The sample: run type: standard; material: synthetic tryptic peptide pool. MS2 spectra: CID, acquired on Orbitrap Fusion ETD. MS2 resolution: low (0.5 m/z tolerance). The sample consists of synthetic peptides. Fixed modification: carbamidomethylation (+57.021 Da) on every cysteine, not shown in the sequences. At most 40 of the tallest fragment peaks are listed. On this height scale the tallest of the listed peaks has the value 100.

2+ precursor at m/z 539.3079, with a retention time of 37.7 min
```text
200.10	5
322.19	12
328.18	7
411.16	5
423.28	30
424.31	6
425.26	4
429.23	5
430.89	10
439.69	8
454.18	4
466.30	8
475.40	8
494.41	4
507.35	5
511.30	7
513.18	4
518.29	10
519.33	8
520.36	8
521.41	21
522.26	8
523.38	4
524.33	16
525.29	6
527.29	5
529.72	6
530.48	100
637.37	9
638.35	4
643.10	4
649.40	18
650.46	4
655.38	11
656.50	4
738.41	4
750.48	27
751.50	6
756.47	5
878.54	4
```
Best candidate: AGAQTLLTFR
Confidence: confident, 99%
Other contenders: none
Modified residues: none
Chemical formula: C48H80N14O14
Theoretical neutral mass: 1076.5978 Da
Bond coverage: 6 of 9
Neutral mass: 1076.601 Da
Labelled peaks:
```text
200.10	5 "b(3)+"
322.19	12 "y(2)+"
328.18	7 "b(4)+"
411.16	5 "b(5)-H2O+"
423.28	30 "y(3)+"
424.31	6 "y(3)+ iso1"
425.26	4 "none"
429.23	5 "b(5)+"
430.89	10 "y(7)-H2O++"
439.69	8 "y(7)++"
454.18	4 "none"
466.30	8 "none"
475.40	8 "y(8)++"
494.41	4 "none"
507.35	5 "none"
511.30	7 "none"
513.18	4 "none"
518.29	10 "y(4)-H2O+"
519.33	8 "none"
520.36	8 "none"
521.41	21 "none"
522.26	8 "none"
523.38	4 "none"
524.33	16 "b(6)-H2O+"
525.29	6 "none"
527.29	5 "none"
529.72	6 "none"
530.48	100 "parent-H2O++"
637.37	9 "b(7)-H2O+"
638.35	4 "none"
643.10	4 "none"
649.40	18 "y(5)+"
650.46	4 "y(5)+ iso1"
655.38	11 "b(7)+"
656.50	4 "b(7)+ iso1"
738.41	4 "b(8)-H2O+"
750.48	27 "y(6)+"
751.50	6 "y(6)+ iso1"
756.47	5 "b(8)+"
878.54	4 "y(7)+"
```